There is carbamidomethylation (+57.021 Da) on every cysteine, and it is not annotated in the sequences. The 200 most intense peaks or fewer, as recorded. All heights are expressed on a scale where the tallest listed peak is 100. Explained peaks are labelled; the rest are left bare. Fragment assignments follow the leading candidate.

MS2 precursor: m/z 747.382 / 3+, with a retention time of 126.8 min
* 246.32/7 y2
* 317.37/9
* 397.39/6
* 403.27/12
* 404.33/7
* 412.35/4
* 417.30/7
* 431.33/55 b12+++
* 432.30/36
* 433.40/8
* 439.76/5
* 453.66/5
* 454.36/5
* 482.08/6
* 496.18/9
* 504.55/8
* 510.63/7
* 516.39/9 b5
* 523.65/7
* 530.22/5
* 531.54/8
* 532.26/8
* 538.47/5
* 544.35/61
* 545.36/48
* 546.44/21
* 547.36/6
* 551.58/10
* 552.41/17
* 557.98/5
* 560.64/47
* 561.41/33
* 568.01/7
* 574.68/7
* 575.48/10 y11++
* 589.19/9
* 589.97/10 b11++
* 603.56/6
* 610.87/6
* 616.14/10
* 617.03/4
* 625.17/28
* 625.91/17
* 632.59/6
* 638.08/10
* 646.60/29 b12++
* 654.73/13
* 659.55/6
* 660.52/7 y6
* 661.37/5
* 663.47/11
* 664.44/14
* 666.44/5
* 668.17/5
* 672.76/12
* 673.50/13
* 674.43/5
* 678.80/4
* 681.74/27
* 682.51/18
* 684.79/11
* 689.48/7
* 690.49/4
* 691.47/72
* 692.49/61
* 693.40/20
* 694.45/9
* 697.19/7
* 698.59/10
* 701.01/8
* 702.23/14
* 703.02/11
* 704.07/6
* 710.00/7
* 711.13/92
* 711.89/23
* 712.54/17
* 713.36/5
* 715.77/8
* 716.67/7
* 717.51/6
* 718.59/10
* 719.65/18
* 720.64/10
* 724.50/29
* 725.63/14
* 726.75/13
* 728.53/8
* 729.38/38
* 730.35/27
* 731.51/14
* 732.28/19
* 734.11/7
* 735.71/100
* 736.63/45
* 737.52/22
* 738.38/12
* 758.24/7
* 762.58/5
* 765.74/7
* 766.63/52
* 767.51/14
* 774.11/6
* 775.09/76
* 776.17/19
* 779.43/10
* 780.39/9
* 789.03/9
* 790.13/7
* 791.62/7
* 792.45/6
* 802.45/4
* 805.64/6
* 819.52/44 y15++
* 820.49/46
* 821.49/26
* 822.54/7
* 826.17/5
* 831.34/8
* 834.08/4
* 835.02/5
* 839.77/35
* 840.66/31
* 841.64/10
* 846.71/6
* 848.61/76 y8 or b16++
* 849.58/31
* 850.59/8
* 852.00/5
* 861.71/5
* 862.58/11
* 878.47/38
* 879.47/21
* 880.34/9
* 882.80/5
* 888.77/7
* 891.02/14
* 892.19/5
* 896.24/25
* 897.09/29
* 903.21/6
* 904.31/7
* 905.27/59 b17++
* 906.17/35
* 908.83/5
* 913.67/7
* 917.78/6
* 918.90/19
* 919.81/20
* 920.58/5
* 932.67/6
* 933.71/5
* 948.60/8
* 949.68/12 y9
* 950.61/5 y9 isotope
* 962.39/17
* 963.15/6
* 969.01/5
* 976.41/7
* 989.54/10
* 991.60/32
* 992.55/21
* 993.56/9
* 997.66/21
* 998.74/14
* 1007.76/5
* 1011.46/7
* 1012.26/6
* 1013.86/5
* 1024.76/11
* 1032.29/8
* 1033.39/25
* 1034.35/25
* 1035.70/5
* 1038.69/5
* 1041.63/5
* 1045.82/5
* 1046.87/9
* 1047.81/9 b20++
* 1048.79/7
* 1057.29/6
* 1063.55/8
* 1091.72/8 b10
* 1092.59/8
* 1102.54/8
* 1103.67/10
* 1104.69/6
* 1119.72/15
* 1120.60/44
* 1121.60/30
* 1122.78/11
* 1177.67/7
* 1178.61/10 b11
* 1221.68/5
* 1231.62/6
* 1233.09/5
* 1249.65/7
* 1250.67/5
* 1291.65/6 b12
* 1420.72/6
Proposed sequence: RGSTNSNFRASLTSTN[Deamidated]LEGVK
Est. probability: 0.85
Not ruled out: RGSTNSN[Deamidated]FRASLTSTNLEGVK 0.05
Modifications: deamidation on N16; Formula: C92H154N30O35; Calculated monoisotopic mass: 2239.1193 Da; Intensity explained: 12%; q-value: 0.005; Measured neutral mass: 2239.124 Da; Order not shown by the fragments: R1-N5, N7-A10, T13-T15, N16-L17, E18-G19

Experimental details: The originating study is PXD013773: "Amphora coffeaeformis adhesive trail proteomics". Organism of origin: Amphora coffeiformis. Sample details: material: adhesive trail material. The enzyme used for digestion was trypsin. Fragment ions were generated by CID. The fragment scans are low resolution (about ±0.5 m/z).